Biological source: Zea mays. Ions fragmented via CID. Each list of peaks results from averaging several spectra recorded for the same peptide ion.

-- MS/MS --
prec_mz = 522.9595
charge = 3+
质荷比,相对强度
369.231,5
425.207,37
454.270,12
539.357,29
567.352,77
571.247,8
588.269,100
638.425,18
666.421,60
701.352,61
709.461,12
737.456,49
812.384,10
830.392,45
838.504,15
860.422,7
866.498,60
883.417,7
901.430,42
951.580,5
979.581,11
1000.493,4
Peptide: IRPSLVAELYSYR
Confidence: 99%
Formula: C72H115N19O20
Peak annotations:
369.231	b7++
425.207	y3
454.270	b4
539.357	a5
567.352	b5
571.247	y4-NH3
588.269	y4
638.425	a6
666.421	b6
701.352	y5
709.461	a7
737.456	b7
812.384	y6-H2O
830.392	y6
838.504	a8
866.498	b8
883.417	y7-H2O
901.430	y7
951.580	a9
979.581	b9
1000.493	y8